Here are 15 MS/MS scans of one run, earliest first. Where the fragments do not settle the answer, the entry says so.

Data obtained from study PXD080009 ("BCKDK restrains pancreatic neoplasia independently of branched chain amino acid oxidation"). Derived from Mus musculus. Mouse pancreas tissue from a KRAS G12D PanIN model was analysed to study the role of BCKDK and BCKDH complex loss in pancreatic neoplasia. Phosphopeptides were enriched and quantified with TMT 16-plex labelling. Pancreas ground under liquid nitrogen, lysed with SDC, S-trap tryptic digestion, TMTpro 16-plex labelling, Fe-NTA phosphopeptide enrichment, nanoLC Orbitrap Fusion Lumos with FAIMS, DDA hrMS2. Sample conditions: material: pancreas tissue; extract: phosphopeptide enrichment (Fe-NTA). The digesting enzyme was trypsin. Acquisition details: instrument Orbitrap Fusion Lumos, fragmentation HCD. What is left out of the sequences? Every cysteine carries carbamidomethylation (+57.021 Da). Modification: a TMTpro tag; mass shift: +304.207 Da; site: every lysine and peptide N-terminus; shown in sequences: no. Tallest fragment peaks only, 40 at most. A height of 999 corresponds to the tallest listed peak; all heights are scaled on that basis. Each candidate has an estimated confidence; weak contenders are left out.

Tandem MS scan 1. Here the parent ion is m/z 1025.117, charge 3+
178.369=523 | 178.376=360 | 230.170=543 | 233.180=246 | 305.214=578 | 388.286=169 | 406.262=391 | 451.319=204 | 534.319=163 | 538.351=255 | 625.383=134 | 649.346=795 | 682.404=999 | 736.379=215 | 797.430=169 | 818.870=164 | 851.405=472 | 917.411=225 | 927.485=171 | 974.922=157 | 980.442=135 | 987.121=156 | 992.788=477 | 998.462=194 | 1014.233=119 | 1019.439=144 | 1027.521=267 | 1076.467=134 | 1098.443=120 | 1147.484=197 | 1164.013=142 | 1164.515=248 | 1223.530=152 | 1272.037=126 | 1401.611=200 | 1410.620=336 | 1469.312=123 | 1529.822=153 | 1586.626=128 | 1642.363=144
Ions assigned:
305.214  whole tag
406.262  b1
451.319  y1
534.319  b2
538.351  y2
625.383  y3
649.346  b3
682.404  y4
736.379  b4
797.430  y5
818.870  b11^2
851.405  b5
917.411  b13-98^2
974.922  b14-98^2
980.442  b6
998.462  y15-98^2
1019.439  p-17^3
1027.521  y7
1147.484  b17-98^2
1164.013  y18-98^2
1164.515  y18-98^2 M+1
1223.530  b8
Assignment: TQDSDENEQERQS(ph)DTEDGSSK
Reliability: firm, 99%
Backbone bonds with an ion: 14 of 20
Protein's organism: Mus musculus
Peptide ends: one end was not made by the enzyme

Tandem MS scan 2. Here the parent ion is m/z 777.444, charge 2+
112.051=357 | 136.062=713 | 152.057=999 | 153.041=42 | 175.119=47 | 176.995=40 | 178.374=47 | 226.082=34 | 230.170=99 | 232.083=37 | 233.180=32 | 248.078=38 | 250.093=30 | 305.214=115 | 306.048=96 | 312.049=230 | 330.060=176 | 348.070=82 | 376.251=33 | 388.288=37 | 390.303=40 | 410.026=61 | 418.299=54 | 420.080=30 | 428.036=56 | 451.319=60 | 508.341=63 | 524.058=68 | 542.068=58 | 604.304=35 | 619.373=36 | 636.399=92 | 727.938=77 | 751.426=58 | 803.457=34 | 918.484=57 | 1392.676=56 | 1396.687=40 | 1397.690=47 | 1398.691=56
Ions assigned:
305.214  whole tag
390.303  a1
418.299  b1
451.319  y1
508.341  y2
619.373  y3-17
636.399  y3
751.426  y4
803.457  b5
918.484  b6
Assignment: IEGAQN(deam)QGK
Reliability: fair, 80%
Lower-ranked matches: anything else - speculative, 20%

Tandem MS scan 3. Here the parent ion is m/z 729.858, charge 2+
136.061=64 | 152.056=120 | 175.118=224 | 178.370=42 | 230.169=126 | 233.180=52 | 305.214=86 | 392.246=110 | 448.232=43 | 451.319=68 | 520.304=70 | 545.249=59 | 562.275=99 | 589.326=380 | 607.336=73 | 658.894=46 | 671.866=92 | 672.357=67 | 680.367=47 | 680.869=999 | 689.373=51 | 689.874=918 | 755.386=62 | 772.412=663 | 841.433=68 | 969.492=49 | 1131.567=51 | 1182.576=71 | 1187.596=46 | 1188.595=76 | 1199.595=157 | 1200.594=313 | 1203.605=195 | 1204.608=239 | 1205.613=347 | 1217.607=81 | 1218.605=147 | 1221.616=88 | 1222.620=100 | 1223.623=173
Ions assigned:
175.118  y1
305.214  whole tag
392.246  b1
448.232  y3
520.304  b2
545.249  y4-17
562.275  y4
589.326  b3-98
680.869  p-98^2
755.386  y6-17
772.412  y6
841.433  y7-98
969.492  y8-98
Assignment: SQS(ph)PINCIR
Reliability: firm, 99%
Backbone bonds with an ion: 6 of 8
Protein's organism: Mus musculus

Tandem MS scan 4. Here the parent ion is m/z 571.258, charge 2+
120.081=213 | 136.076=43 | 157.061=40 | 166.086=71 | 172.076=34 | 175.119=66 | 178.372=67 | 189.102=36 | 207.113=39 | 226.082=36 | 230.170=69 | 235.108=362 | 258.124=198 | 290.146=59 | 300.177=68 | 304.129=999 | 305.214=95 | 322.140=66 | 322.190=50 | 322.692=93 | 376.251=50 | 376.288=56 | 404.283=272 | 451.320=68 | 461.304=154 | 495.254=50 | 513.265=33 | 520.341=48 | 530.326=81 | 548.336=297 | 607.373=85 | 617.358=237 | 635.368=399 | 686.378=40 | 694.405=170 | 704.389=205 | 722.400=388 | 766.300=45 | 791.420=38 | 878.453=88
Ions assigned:
120.081  Imm-F
166.086  y1
235.108  y2-98
305.214  whole tag
322.140  y3-98
376.288  a1
404.283  b1
461.304  b2
520.341  a3
530.326  b3-18
548.336  b3
607.373  a4
617.358  b4-18
635.368  b4
694.405  a5
704.389  b5-18
722.400  b5
791.420  b6-18
878.453  b7-98
Assignment: VGSSSSS(ph)F
Reliability: fair, 80%
Lower-ranked matches: VGSSSS(ph)SF - speculative, 15%
Protein's organism: Mus musculus

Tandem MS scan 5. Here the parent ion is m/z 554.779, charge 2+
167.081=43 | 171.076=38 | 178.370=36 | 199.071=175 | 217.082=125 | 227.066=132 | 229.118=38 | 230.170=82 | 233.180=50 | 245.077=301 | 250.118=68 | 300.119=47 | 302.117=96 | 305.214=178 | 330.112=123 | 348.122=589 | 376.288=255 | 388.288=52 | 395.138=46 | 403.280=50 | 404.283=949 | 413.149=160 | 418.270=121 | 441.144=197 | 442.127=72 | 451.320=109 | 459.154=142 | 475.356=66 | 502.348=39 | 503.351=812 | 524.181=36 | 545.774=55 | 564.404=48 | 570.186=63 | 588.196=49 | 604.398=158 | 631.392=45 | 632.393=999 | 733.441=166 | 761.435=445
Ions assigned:
199.071  y2-18
217.082  y2
229.118  int. VE
305.214  whole tag
330.112  y3-18
348.122  y3
376.288  a1
404.283  b1
459.154  y4-18
475.356  a2
503.351  b2
545.774  p-18^2
588.196  y5-18
604.398  a3
632.393  b3
733.441  a4
761.435  b4
Assignment: VVEEMS(-h2o)E
Reliability: fair, 75%
Lower-ranked matches: VVEEMSE(-h2o) - speculative, 15%
Protein's organism: Mus musculus

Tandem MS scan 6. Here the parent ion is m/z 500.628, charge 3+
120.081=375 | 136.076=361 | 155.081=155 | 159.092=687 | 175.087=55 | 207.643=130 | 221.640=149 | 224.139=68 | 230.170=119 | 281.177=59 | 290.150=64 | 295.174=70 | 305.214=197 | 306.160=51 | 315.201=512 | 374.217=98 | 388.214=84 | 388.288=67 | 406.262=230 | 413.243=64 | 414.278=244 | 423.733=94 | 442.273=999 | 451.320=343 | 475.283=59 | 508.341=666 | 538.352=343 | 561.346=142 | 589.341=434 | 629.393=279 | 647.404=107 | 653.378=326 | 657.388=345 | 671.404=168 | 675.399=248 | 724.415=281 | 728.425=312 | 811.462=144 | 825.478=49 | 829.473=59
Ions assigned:
136.076  Imm-Y
305.214  whole tag
406.262  b1
413.243  y5^2
451.320  y1
475.283  b2
508.341  y2
647.404  a4
657.388  b4-18
671.404  y3
675.399  b4
728.425  y4
811.462  b6-18
825.478  y5
829.473  b6
Assignment: TS(-h2o)SLPGYGK
Reliability: tentative, 50%
Lower-ranked matches: TSS(-h2o)LPGYGK - tentative, 40%
Protein's organism: Mus musculus

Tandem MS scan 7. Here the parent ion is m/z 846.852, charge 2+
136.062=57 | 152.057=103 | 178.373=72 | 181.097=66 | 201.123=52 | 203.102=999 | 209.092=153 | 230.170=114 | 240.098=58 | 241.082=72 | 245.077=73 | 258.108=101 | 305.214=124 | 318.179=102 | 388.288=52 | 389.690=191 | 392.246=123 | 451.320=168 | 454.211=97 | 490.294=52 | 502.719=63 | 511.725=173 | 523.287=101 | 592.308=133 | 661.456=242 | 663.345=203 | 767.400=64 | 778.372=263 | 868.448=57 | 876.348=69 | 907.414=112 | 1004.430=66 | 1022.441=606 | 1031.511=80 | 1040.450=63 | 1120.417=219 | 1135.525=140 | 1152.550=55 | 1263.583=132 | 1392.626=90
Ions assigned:
203.102  y2
240.098  int. QE-18
245.077  int. DE
258.108  int. QE
305.214  whole tag
392.246  b1
523.287  b2
592.308  b3-98
663.345  b4-98
778.372  b5-98
876.348  b5
907.414  b6-98
1022.441  b7-98
1120.417  b7
1135.525  b8-98
1263.583  b9-98
1392.626  b10-98
Assignment: SMS(ph)ADEDLQEPS
Reliability: firm, 99%
Backbone bonds with an ion: 5 of 11
Protein's organism: Mus musculus
Peptide ends: one end was not made by the enzyme

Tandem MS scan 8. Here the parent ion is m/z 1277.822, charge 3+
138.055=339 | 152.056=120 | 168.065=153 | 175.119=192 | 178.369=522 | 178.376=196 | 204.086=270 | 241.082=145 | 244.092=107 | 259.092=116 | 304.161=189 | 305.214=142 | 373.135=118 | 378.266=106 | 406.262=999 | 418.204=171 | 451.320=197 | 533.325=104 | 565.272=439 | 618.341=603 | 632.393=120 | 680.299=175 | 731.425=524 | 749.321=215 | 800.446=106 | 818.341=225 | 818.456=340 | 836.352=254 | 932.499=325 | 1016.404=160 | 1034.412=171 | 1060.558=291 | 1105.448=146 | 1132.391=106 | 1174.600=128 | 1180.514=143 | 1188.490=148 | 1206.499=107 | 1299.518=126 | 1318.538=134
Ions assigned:
175.119  y1
241.082  int. EE-18
244.092  int. DQ
259.092  int. EE
304.161  y2
305.214  whole tag
373.135  int. NEE
378.266  a1
406.262  b1
418.204  y3
565.272  y4
618.341  b3
680.299  y5
731.425  b4
749.321  y6-98
800.446  b5-18
818.456  b5
836.352  y7-98
932.499  b6
1060.558  b7
1132.391  y9-98
1174.600  b8
Assignment: TPDLSNQNSSDQANEEWET(ph)AS(ph)ESS(ph)DFNER
Reliability: speculative, 30%
Lower-ranked matches: TPDLSNQNS(ph)S(ph)DQANEEWETASESS(ph)DFNER - speculative, 20%; TPDLSNQNSS(ph)DQANEEWETAS(ph)ESS(ph)DFNER - speculative, 10%; TPDLSNQNSS(ph)DQANEEWETASES(ph)S(ph)DFNER - speculative, 10%; anything else - speculative, 30%

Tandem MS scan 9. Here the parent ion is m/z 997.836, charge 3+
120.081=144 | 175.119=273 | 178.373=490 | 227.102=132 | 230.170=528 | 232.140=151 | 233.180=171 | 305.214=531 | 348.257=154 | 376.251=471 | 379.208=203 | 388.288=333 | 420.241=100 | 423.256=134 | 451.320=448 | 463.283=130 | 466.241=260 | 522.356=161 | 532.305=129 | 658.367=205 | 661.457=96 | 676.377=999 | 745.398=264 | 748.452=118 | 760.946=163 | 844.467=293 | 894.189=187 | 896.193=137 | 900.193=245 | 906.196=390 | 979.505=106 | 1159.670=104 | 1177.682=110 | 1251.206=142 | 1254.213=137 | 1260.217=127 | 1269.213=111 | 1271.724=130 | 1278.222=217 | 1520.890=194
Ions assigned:
120.081  Imm-F
175.119  y1
232.140  y2
305.214  whole tag
348.257  a1
376.251  b1
379.208  y3
463.283  b2
466.241  y4
532.305  b3-18
658.367  y6-18
676.377  y6
745.398  y7-98
760.946  y11-98^2
844.467  y8-98
1520.890  y11-98
Assignment: ASSGKS(ph)S(ph)PFKVS(ph)PLSFGR
Reliability: tentative, 45%
Lower-ranked matches: ASS(ph)GKSS(ph)PFKVS(ph)PLSFGR - tentative, 45%; ASS(ph)GKS(ph)SPFKVS(ph)PLSFGR - speculative, 5%
Protein's organism: Mus musculus

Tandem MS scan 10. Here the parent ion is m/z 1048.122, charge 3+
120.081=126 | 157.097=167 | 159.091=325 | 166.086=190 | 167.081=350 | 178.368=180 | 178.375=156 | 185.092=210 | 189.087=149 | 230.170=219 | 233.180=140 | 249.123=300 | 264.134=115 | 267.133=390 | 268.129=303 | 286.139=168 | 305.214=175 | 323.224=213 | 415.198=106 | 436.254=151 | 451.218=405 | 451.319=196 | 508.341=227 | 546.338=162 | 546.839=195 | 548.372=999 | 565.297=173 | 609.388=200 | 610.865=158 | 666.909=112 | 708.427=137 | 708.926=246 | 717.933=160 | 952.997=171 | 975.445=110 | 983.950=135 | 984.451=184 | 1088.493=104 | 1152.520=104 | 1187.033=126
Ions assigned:
120.081  Imm-F
159.091  Imm-W
166.086  y1
249.123  y2-18
267.133  y2
268.129  int. PST-18
286.139  int. PST
305.214  whole tag
436.254  b1
451.218  y4
565.297  b2
983.950  b15-98^2
984.451  b15-98^2 M+1
Assignment: MESTEENEDRLATSS(ph)PEQSWPSTF
Reliability: tentative, 40%
Lower-ranked matches: MES(ph)TEENEDRLATSSPEQSWPSTF - speculative, 20%; MEST(ph)EENEDRLATSSPEQSWPSTF - speculative, 10%; MESTEENEDRLATS(ph)SPEQSWPSTF - speculative, 10%; anything else - speculative, 20%
Protein's organism: Mus musculus

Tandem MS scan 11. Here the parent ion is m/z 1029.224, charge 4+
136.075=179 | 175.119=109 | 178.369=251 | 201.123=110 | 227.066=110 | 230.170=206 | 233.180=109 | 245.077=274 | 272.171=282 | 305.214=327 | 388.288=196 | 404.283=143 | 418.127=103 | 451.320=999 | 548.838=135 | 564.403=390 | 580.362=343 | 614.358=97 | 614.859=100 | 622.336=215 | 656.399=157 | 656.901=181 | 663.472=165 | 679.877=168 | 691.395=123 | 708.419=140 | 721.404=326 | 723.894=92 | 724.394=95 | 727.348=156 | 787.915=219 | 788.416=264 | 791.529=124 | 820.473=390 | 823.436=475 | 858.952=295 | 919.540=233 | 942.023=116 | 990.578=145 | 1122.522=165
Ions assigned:
136.075  Imm-Y
305.214  whole tag
451.320  y1
548.838  b4^2
580.362  y2
614.358  b5^2
614.859  b5^2 M+1
679.877  b6^2
691.395  y3-17
708.419  y3
787.915  b8^2
788.416  b8^2 M+1
858.952  b10^2
1122.522  y7-18
Assignment: MKVEMMSEAALNGN(deam)GEDLNS(ph)YDSDDQEK
Reliability: tentative, 40%
Lower-ranked matches: MKVEMMSEAALN(deam)GNGEDLNS(ph)YDSDDQEK - tentative, 40%; MKVEMMSEAALNGNGEDLN(deam)S(ph)YDSDDQEK - speculative, 5%; anything else - speculative, 15%
Protein's organism: Mus musculus

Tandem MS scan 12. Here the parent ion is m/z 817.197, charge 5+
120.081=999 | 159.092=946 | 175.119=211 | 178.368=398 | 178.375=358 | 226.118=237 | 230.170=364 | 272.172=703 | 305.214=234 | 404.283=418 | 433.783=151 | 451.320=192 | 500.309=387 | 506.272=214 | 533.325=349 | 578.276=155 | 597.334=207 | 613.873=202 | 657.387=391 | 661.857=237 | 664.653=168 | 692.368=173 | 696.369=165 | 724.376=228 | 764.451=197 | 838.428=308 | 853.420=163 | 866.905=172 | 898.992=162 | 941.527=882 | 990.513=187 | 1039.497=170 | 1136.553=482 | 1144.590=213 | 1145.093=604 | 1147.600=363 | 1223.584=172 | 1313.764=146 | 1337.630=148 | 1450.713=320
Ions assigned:
159.092  Imm-W
175.119  y1
272.172  y2
305.214  whole tag
404.283  b1
533.325  b2
657.387  y9-98^2
764.451  y11-98^2
838.428  b5
941.527  y14-98^2
990.513  y14^2
1313.764  y9-98
Assignment: VEM(ox)GTSSQNDVDMSWIPQETLNQINKAS(ph)PR at M+2
Reliability: good, 90%
Backbone bonds with an ion: 6 of 29
Protein's organism: Mus musculus

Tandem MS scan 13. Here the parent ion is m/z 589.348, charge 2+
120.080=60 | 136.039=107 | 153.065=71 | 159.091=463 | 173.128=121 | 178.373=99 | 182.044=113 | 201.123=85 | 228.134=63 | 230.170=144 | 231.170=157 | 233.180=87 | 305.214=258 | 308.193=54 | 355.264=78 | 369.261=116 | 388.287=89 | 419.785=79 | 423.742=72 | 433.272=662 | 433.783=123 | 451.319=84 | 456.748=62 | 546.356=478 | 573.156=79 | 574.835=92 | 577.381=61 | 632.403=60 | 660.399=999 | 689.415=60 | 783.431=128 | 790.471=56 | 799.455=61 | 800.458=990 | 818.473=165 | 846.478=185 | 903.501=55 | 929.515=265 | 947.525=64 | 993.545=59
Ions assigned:
159.091  Imm-W
173.128  int. TV-28
201.123  int. TV
228.134  int. IN
231.170  y2
305.214  whole tag
433.272  b1
546.356  b2
632.403  a3
660.399  b3
846.478  b4
929.515  b5-18
947.525  b5
Assignment: QINWTVL
Reliability: good, 95%
Backbone bonds with an ion: 5 of 6
Protein's organism: Mus musculus
Peptide ends: one end was not made by the enzyme

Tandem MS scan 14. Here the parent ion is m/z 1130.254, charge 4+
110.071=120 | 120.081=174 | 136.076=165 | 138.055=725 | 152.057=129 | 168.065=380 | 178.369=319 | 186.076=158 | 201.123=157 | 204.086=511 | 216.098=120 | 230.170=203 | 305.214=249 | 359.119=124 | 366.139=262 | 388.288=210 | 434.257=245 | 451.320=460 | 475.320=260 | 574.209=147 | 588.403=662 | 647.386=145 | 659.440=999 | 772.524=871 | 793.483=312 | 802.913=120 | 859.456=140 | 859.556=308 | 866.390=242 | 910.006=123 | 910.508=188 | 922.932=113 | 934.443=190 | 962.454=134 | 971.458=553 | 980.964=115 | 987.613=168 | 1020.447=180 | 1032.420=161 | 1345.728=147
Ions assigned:
136.076  Imm-Y
305.214  whole tag
359.119  int. QDD
451.320  y1
475.320  b2
588.403  b3
659.440  b4
772.524  b5
793.483  y4
859.556  b6
987.613  b7
1345.728  b10
Assignment: GLLALSQQDDLMDLTSNYPLS(ph)AS(ph)EDEGDS(ph)DGERK
Reliability: speculative, 15%
Lower-ranked matches: GLLALSQQDDLMDLTS(ph)NYPLSAS(ph)EDEGDS(ph)DGERK - speculative, 15%; GLLALSQQDDLMDLTS(ph)NYPLS(ph)ASEDEGDS(ph)DGERK - speculative, 10%; GLLALSQQDDLMDLT(ph)SNYPLSAS(ph)EDEGDS(ph)DGERK - speculative, 5%; anything else - tentative, 55%

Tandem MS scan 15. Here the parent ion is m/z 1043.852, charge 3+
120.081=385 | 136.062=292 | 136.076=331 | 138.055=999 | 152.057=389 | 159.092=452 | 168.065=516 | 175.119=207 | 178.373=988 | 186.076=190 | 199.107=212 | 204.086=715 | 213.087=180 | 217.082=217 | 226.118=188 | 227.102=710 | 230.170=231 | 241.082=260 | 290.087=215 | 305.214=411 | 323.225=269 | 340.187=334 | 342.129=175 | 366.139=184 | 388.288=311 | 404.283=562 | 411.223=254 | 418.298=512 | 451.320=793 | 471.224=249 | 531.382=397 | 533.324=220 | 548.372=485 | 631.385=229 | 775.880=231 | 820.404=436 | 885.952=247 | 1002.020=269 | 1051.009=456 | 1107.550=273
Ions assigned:
305.214  whole tag
471.224  b5^2
631.385  b3-98
820.404  b13-18^2
885.952  b14^2
1002.020  b17-98^2
1051.009  b17^2
1107.550  b18^2
Assignment: TRS(ph)PDVISSASTALSQDIPEIASEALS
Reliability: tentative, 40%
Lower-ranked matches: TRSPDVISSAS(ph)TALSQDIPEIASEALS - speculative, 5%; anything else - tentative, 55%